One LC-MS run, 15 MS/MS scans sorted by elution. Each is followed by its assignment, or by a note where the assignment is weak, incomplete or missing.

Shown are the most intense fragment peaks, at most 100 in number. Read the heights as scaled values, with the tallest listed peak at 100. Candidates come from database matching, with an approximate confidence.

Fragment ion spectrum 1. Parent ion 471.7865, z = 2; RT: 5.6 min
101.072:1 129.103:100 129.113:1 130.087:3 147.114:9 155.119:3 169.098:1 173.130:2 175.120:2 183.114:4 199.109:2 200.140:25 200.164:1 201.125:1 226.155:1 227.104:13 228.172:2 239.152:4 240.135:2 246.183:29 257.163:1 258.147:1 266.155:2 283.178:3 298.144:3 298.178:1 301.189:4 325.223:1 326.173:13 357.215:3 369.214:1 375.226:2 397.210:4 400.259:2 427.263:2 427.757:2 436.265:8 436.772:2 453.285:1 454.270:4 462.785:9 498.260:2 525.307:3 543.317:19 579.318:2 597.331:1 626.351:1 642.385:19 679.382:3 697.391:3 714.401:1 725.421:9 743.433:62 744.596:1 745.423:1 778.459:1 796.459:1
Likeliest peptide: AKTVAPEVK
Certainty: high, 99%
Close rivals: none found
Chemical formula: C42H75N11O13 | Precursor mass error: +4.1 ppm | Matched intensity: 91%
Peak assignments: [(147.114, "y1"), (246.183, "y2"), (375.226, "y3"), (543.317, "y5"), (642.385, "y6"), (743.433, "y7"), (436.265, "y8++"), (200.140, "b2"), (301.189, "b3"), (400.259, "b4"), (697.391, "b7"), (796.459, "b8"), (129.103, "y1-H2O"), (130.087, "y1-NH3"), (228.172, "y2-H2O"), (357.215, "y3-H2O"), (525.307, "y5-H2O"), (725.421, "y7-H2O"), (427.263, "y8-H2O++"), (427.757, "y8-NH3++"), (183.114, "b2-NH3"), (283.178, "b3-H2O"), (453.285, "b5-H2O"), (454.270, "b5-NH3"), (679.382, "b7-H2O"), (462.785, "precursor-H2O++"), (169.098, "internal AP"), (173.130, "internal TV-CO"), (199.109, "internal PE-CO"), (201.125, "internal TV"), (227.104, "internal PE"), (326.173, "internal PEV"), (369.214, "internal TVAP"), (397.210, "internal VAPE")]

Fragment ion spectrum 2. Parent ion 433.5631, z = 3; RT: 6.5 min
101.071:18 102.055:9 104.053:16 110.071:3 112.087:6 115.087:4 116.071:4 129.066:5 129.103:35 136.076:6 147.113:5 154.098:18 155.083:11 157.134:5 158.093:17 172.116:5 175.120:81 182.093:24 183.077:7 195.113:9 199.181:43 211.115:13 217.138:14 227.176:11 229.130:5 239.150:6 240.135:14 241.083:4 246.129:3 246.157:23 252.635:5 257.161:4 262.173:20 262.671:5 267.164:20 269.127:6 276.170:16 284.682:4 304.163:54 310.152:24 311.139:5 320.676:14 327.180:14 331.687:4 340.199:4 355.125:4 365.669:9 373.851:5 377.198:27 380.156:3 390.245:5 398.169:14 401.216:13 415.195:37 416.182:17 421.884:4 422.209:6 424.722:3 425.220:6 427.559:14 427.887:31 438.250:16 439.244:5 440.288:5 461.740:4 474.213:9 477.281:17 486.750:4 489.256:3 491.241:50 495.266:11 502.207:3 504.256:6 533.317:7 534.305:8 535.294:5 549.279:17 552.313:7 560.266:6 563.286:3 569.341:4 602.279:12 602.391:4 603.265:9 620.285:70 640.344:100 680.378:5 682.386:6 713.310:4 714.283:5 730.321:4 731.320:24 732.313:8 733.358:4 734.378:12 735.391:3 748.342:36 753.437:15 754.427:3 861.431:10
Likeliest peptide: unidentified

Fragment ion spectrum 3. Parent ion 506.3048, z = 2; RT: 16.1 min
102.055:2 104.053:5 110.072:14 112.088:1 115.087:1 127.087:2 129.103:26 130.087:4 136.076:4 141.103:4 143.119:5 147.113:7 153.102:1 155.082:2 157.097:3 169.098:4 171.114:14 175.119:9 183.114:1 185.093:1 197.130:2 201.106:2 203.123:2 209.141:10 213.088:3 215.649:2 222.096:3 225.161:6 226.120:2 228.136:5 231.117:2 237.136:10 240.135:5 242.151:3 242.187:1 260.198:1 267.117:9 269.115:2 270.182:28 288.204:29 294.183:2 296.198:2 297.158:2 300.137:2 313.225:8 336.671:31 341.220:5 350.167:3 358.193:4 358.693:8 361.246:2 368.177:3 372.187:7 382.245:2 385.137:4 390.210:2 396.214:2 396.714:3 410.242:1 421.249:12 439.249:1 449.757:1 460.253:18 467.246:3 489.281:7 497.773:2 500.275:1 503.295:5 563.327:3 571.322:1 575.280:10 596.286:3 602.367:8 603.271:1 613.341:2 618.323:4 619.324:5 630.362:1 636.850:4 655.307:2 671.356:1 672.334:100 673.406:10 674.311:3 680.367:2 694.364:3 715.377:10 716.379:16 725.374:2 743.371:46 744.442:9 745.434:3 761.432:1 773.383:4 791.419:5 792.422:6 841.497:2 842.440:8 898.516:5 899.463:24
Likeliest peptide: IGPAAISQVR
Certainty: fairly high, 90%
Close rivals: none found
Chemical formula: C44H78N14O13 | Precursor mass error: +7.7 ppm | Matched intensity: 13%
Peak assignments: [(175.119, "y1"), (489.281, "y4"), (602.367, "y5"), (673.406, "y6"), (744.442, "y7"), (841.497, "y8"), (421.249, "y8++"), (898.516, "y9"), (449.757, "y9++"), (171.114, "b2"), (410.242, "b5"), (153.102, "b2-H2O"), (143.119, "a2"), (382.245, "a5"), (112.088, "imm. R-NH3")]

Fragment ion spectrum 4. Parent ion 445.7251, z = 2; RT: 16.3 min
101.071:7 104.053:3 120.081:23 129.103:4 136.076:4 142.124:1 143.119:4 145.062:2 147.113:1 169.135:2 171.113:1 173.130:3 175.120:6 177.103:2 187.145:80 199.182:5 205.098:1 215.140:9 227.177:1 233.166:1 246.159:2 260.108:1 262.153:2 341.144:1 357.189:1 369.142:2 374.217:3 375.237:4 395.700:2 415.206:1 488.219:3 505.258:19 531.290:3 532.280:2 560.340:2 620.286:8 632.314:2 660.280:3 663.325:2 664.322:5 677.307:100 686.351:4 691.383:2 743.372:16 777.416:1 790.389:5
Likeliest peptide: FGD(-h2o)DVISR
Certainty: very low, 35%
Close rivals: FGDD(-h2o)VISR - very low, 35%; something unlisted - very low, 30%
Positional isomers that this scan does not fully resolve.
Peak assignments (best match): [(175.120, "y1"), (262.153, "y2"), (375.237, "y3"), (686.351, "y6"), (743.372, "y7"), (205.098, "b2"), (177.103, "a2"), (120.081, "imm. F")]

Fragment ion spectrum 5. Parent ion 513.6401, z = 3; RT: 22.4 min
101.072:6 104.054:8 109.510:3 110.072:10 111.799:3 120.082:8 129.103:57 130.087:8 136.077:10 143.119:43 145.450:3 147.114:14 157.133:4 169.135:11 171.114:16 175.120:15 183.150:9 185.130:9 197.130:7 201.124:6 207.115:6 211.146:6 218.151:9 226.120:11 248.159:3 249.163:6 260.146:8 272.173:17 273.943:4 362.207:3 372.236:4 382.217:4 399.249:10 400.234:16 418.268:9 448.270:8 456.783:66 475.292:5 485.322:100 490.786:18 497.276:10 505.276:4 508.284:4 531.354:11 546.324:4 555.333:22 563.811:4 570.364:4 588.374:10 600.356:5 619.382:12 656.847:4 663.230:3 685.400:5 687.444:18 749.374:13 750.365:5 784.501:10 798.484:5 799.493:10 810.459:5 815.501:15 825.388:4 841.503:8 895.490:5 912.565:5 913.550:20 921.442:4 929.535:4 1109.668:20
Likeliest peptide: AVMKPVEGT(-h2o)ILTVAK
Certainty: medium, 75%
Close rivals: AVMKPVE(-h2o)GTILTVAK - very low, 10%; something unlisted - very low, 15%
Positional isomers that this scan does not fully resolve.
Peak assignments (best match): [(147.114, "y1"), (218.151, "y2"), (418.268, "y4"), (531.354, "y5"), (784.501, "y8"), (913.550, "y9"), (1109.668, "y11"), (555.333, "y11++"), (619.382, "y12++"), (171.114, "b2"), (129.103, "y1-H2O"), (130.087, "y1-NH3"), (201.124, "y2-NH3"), (448.270, "y9-H2O++"), (546.324, "y11-H2O++"), (207.115, "b4-NH3++"), (143.119, "a2"), (104.054, "imm. M")]

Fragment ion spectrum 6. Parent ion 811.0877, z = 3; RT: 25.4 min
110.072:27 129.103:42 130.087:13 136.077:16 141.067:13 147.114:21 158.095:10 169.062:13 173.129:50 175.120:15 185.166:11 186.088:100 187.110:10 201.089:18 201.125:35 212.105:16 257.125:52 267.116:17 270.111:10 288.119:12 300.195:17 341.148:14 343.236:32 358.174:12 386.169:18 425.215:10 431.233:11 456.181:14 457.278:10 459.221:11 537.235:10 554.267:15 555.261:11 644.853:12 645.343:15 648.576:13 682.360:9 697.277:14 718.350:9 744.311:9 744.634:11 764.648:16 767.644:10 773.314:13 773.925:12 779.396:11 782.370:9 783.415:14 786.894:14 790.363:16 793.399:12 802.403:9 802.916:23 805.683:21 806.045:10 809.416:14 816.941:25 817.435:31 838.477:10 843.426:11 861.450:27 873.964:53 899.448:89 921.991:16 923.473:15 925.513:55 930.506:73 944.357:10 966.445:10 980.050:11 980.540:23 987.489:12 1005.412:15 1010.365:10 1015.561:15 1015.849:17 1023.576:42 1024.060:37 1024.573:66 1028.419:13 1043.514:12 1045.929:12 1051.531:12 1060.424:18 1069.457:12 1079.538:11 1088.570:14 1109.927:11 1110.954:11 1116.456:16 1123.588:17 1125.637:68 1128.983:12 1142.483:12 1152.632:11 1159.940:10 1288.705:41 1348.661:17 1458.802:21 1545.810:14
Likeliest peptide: ANAESVINSSGLYTVSN(-nh3)GKVNPVK
Certainty: medium, 70%
Close rivals: something unlisted - very low, 30%
Peak assignments: [(147.114, "y1"), (343.236, "y3"), (457.278, "y4"), (838.477, "y8"), (925.513, "y9"), (1024.573, "y10"), (1125.637, "y11"), (1288.705, "y12"), (644.853, "y12++"), (1458.802, "y14"), (1545.810, "y15"), (816.941, "y16++"), (873.964, "y17++"), (930.506, "y18++"), (980.050, "y19++"), (1123.588, "y22++"), (186.088, "b2"), (257.125, "b3"), (386.169, "b4"), (129.103, "y1-H2O"), (130.087, "y1-NH3"), (921.991, "y18-NH3++"), (1079.538, "y21-NH3++"), (169.062, "b2-NH3"), (456.181, "b5-NH3"), (554.267, "b6-H2O"), (782.370, "b8-NH3"), (158.095, "a2"), (358.174, "a4"), (173.129, "internal TV-CO"), (187.110, "internal SV"), (201.089, "internal AE"), (201.125, "internal TV"), (212.105, "internal NP"), (270.111, "internal AES-H2O"), (288.119, "internal AES"), (300.195, "internal SVI"), (341.148, "internal VSN(-nh3)G"), (136.077, "imm. Y")]

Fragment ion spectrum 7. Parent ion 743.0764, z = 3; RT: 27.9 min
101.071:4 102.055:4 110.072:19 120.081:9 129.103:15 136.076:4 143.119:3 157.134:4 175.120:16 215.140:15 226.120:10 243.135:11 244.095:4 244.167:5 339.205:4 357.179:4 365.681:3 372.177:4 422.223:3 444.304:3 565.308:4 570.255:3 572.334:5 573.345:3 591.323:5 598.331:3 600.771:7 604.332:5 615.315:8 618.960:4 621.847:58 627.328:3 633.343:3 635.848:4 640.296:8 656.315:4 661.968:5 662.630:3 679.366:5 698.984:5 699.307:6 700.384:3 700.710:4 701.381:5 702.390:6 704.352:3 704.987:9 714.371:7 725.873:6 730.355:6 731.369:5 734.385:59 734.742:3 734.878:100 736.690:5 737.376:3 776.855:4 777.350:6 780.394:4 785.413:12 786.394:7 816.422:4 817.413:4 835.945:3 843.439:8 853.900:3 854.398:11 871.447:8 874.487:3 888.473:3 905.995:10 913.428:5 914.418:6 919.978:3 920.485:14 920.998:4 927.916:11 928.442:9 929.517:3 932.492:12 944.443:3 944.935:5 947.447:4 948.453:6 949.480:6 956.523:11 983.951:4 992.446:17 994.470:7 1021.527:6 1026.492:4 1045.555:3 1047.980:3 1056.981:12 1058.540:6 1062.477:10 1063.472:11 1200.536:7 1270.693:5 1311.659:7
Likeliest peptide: ATKYEHIIPQLFAVEQNPK with an M+1 precursor
Certainty: fairly high, 95%
Close rivals: none found
Chemical formula: C103H160N26O29 | Matched intensity: 18%
Peak assignments: [(244.167, "y2"), (615.315, "y5"), (714.371, "y6"), (785.413, "y7"), (932.492, "y8"), (1045.555, "y9"), (1270.693, "y11"), (635.848, "y11++"), (730.355, "b6"), (365.681, "b6++"), (843.439, "b7"), (422.223, "b7++"), (956.523, "b8"), (591.323, "b10++"), (129.103, "y1-H2O"), (627.328, "y11-NH3++"), (101.071, "imm. Q"), (102.055, "imm. E"), (110.072, "imm. H"), (120.081, "imm. F"), (136.076, "imm. Y")]

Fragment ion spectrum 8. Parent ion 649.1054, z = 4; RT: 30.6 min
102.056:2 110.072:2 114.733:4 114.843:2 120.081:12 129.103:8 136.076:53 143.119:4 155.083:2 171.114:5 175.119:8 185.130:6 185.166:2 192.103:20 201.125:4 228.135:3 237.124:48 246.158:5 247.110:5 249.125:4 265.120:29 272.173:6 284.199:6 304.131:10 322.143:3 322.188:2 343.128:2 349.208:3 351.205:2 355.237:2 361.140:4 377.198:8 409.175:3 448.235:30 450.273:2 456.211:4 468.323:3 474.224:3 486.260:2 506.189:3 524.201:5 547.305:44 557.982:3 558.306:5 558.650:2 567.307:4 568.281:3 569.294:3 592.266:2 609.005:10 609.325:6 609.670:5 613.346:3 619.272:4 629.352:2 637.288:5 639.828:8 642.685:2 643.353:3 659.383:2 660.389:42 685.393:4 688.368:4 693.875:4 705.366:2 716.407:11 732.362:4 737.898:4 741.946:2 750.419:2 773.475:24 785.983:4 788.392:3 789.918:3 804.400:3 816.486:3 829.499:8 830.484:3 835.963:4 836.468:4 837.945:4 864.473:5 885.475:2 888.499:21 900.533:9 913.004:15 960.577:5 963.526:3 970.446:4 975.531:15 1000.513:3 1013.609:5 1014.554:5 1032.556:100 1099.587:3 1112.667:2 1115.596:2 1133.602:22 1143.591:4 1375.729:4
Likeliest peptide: VASYFVTPGPVVYIVDKDGHVTTK with an M+1 precursor
Certainty: fairly high, 95%
Close rivals: none found
Chemical formula: C121H186N28O35 | Matched intensity: 19%
Peak assignments: [(349.208, "y3"), (885.475, "y8"), (1000.513, "y9"), (1099.587, "y10"), (1375.729, "y12"), (688.368, "y12++"), (737.898, "y13++"), (835.963, "y15++"), (864.473, "y16++"), (913.004, "y17++"), (609.005, "y17+++"), (963.526, "y18++"), (642.685, "y18+++"), (171.114, "b2"), (568.281, "b5"), (129.103, "y1-H2O"), (143.119, "a2"), (110.072, "imm. H"), (120.081, "imm. F"), (136.076, "imm. Y"), (836.468, "y15++ M+1")]

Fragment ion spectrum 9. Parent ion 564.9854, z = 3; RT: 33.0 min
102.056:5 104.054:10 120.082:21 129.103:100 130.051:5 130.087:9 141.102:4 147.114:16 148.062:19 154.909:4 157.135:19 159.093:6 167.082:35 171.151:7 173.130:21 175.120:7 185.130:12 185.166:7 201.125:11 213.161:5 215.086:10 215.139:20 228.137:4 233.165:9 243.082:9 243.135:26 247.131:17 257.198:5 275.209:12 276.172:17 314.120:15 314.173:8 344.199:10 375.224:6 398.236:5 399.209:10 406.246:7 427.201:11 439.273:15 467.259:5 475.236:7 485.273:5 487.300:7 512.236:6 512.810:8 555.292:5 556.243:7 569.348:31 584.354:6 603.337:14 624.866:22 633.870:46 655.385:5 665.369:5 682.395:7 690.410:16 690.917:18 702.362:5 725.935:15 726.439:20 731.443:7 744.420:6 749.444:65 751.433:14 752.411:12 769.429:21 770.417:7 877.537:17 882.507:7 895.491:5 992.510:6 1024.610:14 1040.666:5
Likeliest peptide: (pyro)-EMALELFKPFVMKK
Certainty: medium, 75%
Close rivals: something unlisted - very low, 25%
Peak assignments: [(147.114, "y1"), (275.209, "y2"), (406.246, "y3"), (749.444, "y6"), (375.224, "y6++"), (877.537, "y7"), (439.273, "y7++"), (1024.610, "y8"), (512.810, "y8++"), (569.348, "y9++"), (633.870, "y10++"), (690.410, "y11++"), (725.935, "y12++"), (243.082, "b2"), (314.120, "b3"), (427.201, "b4"), (556.243, "b5"), (129.103, "y1-H2O"), (130.087, "y1-NH3"), (257.198, "y2-H2O"), (624.866, "y10-H2O++"), (215.086, "a2"), (399.209, "a4"), (314.173, "internal ALE"), (344.199, "internal PFV"), (475.236, "internal PFVM"), (603.337, "internal PFVMK"), (102.056, "imm. E"), (104.054, "imm. M"), (120.082, "imm. F"), (690.917, "y11++ M+1"), (726.439, "y12++ M+1")]

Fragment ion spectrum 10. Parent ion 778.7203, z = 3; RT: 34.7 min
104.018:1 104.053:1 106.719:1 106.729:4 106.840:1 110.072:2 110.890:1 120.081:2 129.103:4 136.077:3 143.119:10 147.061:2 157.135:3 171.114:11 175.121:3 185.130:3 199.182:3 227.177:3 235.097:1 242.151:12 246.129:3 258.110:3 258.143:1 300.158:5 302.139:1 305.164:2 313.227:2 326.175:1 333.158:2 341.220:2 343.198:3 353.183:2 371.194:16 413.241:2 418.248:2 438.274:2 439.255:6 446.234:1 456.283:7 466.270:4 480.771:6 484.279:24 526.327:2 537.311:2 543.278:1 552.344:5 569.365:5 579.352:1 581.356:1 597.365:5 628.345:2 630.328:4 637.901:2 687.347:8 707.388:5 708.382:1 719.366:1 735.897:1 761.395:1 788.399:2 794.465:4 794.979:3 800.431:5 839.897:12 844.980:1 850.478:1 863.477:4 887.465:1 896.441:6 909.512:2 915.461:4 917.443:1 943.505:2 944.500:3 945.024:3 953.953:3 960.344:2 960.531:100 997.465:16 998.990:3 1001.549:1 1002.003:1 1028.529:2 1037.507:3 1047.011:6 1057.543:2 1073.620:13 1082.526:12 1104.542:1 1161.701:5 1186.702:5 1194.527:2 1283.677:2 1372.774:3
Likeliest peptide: AVAVSDIPAEEMALDIGPASAER + a sodium ion in place of a proton (+21.982 Da) (site open)
Certainty: fairly high, 90%
Close rivals: none found
Peak assignments: [(175.121, "y1"), (630.328, "y6"), (687.347, "y7"), (800.431, "y8"), (915.461, "y9"), (1028.529, "y10"), (839.897, "y16++"), (896.441, "y17++"), (953.953, "y18++"), (997.465, "y19++"), (1047.011, "y20++"), (1082.526, "y21++"), (171.114, "b2"), (242.151, "b3"), (341.220, "b4"), (543.278, "b6"), (1104.542, "b11"), (143.119, "a2"), (313.227, "a4"), (300.158, "internal ALD"), (302.139, "internal VSD"), (326.175, "internal DIP"), (413.241, "internal ALDI"), (104.053, "imm. M")]

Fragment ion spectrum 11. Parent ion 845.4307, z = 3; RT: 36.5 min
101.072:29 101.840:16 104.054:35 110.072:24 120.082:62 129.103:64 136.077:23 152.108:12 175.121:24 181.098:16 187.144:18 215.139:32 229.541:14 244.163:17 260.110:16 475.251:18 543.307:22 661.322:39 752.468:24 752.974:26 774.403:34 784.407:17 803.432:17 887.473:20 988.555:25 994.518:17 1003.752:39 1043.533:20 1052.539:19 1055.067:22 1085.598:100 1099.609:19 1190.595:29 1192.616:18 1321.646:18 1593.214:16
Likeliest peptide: LTN(-nh3)NGLDKGFFMQPTILADVDNK
Certainty: very low, 20%
Close rivals: LTNN(-nh3)GLDKGFFMQPTILADVDNK - very low, 20%; something unlisted - low, 60%
Positional isomers that this scan does not fully resolve.
Peak assignments (best match): [(475.251, "y4"), (661.322, "y6"), (774.403, "y7"), (887.473, "y8"), (988.555, "y9"), (1085.598, "y10"), (543.307, "y10++"), (1055.067, "y19++"), (215.139, "b2"), (1043.533, "b10"), (1190.595, "b11"), (1321.646, "b12"), (129.103, "y1-H2O"), (187.144, "a2"), (260.110, "internal MQ"), (101.072, "imm. Q"), (104.054, "imm. M"), (120.082, "imm. F")]

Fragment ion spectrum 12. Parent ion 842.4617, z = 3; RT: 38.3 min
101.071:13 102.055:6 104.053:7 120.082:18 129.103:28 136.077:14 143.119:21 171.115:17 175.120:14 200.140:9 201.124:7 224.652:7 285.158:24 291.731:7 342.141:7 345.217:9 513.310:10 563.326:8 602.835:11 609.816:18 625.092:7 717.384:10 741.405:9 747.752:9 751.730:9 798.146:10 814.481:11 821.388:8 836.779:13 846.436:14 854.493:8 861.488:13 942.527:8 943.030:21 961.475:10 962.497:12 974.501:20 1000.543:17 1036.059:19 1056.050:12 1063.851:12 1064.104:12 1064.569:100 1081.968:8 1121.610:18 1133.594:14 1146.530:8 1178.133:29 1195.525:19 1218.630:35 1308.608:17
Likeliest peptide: unassigned

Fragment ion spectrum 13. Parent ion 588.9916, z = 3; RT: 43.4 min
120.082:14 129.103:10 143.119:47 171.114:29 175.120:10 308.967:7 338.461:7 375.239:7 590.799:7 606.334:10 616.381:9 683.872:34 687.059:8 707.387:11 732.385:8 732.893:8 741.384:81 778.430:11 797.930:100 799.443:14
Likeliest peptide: AVIDTINGLTEQILSR and a sodium ion in place of a proton (+21.982 Da), position not fixed by the fragments
Certainty: low, 40%
Close rivals: something unlisted - low, 60%
Peak assignments: [(175.120, "y1"), (375.239, "y3"), (616.381, "y5"), (683.872, "y12++"), (741.384, "y13++"), (797.930, "y14++"), (171.114, "b2"), (732.385, "y13-H2O++"), (143.119, "a2"), (732.893, "y13-H2O++ M+1")]

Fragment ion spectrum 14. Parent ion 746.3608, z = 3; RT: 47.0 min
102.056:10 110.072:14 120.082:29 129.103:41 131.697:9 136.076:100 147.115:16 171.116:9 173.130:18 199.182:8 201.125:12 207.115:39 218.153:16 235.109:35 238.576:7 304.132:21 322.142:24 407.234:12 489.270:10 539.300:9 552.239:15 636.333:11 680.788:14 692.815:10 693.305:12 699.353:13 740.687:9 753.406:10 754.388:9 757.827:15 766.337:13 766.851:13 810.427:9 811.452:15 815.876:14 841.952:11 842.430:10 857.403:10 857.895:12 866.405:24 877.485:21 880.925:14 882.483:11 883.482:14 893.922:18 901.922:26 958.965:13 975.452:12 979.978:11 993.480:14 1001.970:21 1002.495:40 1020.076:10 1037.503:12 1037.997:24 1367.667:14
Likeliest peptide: YASLATVFPDAADQLFEAAAK with a potassium ion in place of a proton (+37.956 Da); the site is not settled
Certainty: fairly high, 90%
Close rivals: none found
Peak assignments: [(147.115, "y1"), (218.153, "y2"), (489.270, "y5"), (636.333, "y6"), (877.485, "y8"), (692.815, "y13++"), (766.337, "y14++"), (815.876, "y15++"), (866.405, "y16++"), (901.922, "y17++"), (1001.970, "y19++"), (1037.503, "y20++"), (235.109, "b2"), (322.142, "b3"), (129.103, "y1-H2O"), (201.125, "y2-NH3"), (757.827, "y14-NH3++"), (857.403, "y16-H2O++"), (857.895, "y16-NH3++"), (993.480, "y19-NH3++"), (304.132, "b3-H2O"), (207.115, "a2"), (740.687, "precursor-NH3+++"), (102.056, "imm. E"), (120.082, "imm. F"), (136.076, "imm. Y"), (1037.997, "y20++ M+1")]

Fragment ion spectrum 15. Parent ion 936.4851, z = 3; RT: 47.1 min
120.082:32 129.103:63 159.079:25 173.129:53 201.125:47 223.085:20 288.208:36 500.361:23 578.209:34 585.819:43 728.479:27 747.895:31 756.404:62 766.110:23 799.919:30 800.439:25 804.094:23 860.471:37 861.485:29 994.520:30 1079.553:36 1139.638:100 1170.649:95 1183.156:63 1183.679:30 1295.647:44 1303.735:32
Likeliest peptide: DAEDFLKFLESPQGQQIFAKYGFK with an M+1 precursor
Certainty: fairly high, 90%
Close rivals: none found
Chemical formula: C132H192N30O38 | Matched intensity: 35%
Peak assignments: [(860.471, "y7"), (756.404, "y13++"), (799.919, "y14++"), (994.520, "y17++"), (578.209, "b5"), (1079.553, "b9"), (129.103, "y1-H2O"), (747.895, "y13-NH3++"), (159.079, "a2"), (120.082, "imm. F")]

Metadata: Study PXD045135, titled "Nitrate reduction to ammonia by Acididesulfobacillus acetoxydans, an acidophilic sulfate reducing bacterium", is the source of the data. The origin of the sample is Acididesulfobacillus acetoxydans. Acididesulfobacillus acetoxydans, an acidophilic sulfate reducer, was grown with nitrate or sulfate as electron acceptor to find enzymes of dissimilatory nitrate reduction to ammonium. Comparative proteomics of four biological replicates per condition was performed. The sample: strain: DSM 29876; material: cells; medium: anoxic basal medium with glycerol and yeast extract; time: mid-exponential phase; treatment: nitrate as electron acceptor (20 mM nitrate). Digested with trypsin. Instrument used: Orbitrap Exploris 480. Fragmentation used: HCD.